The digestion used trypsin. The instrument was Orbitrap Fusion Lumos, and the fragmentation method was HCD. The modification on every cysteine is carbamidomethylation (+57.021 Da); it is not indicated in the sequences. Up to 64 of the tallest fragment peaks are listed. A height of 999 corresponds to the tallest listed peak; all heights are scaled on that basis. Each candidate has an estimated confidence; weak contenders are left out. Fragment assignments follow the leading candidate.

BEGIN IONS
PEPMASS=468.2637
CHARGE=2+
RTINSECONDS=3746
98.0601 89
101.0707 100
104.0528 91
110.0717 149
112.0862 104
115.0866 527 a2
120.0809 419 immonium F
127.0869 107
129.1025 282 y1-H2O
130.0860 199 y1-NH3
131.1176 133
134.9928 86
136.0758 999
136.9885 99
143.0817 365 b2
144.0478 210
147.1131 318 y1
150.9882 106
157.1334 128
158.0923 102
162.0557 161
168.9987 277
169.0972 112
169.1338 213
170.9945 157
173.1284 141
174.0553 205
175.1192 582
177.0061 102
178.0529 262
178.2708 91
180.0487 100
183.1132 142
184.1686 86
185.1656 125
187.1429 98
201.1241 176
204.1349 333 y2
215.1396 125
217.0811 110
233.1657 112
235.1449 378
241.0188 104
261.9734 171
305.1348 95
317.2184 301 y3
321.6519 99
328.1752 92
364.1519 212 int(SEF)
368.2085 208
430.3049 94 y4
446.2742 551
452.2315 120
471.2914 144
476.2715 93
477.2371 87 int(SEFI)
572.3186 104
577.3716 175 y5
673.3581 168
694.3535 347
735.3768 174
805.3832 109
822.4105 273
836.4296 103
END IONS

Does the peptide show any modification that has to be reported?
No, nothing to report.

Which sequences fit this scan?
AASEFILGK
Posterior probability: 0.99

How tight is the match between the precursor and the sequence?
By calculation the m/z is 468.2635, which means an error of +0.5 ppm.

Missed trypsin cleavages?
No.

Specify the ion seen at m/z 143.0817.
Identity of m/z 143.0817: b2 - the first 2 residues (AA), charge 1+.

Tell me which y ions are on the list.
y1, y2, y3, y4 and y5.